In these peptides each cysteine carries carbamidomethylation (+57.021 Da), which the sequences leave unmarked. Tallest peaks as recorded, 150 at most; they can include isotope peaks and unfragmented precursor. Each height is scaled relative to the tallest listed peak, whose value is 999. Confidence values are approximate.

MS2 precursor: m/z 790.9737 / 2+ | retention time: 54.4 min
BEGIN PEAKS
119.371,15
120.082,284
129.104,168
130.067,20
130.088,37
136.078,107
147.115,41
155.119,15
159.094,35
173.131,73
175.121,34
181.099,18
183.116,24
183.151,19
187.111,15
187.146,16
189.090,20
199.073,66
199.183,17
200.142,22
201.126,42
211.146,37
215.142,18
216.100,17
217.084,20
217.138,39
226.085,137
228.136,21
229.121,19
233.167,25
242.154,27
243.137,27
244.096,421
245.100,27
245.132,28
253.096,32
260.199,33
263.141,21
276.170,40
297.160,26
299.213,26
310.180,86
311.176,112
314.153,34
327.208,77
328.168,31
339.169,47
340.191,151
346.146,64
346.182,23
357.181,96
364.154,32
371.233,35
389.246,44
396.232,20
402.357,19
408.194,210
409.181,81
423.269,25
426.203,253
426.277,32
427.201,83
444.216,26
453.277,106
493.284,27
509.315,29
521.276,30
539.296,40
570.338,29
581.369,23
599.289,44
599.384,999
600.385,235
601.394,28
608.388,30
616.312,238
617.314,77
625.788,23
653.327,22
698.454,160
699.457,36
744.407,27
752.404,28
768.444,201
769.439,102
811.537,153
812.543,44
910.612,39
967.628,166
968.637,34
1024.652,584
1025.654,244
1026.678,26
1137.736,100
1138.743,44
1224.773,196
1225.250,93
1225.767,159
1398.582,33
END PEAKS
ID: ENISIGGVLVPLELK
ID confidence: 0.99
Could also be: -
Mods: none
Precursor mass error: +9.1 ppm
Intensity explained: 65%
From protein: CB1 cannabinoid receptor-interacting protein 1 (CNRIP1, Q96F85)
Protein's organism: Homo sapiens
Neutral mass: 1579.933 Da
Order taken from the database: E1-N2, P11-L12
Peak assignments:
129.104,y1-H2O
130.088,y1-NH3
147.115,y1
173.131,int. IS-CO
183.116,int. IS-H2O
183.151,int. PL-CO
200.142,int. NI-CO
201.126,int. IS
211.146,int. PL
215.142,int. LE-CO
216.100,a2
226.085,b2-H2O
228.136,int. NI
243.137,int. LE
244.096,b2
245.100,b2 isotope
260.199,y2
327.208,int. IGGV
339.169,b3-H2O
340.191,int. PLE
357.181,b3
371.233,y3-H2O
389.246,y3
426.203,b4-H2O
444.216,b4
453.277,int. PLEL
539.296,b5-H2O
581.369,y5-H2O
599.384,y5
600.385,y5 isotope
601.394,y5 2nd isotope
653.327,b7-H2O
698.454,y6
699.457,y6 isotope
752.404,b8-H2O
811.537,y7
812.543,y7 isotope
910.612,y8
967.628,y9
968.637,y9 isotope
1024.652,y10
1025.654,y10 isotope
1137.736,y11
1138.743,y11 isotope
1224.773,y12
1225.767,y12 isotope

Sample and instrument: The sample was taken from Homo sapiens. MS2 fragmentation method: HCD.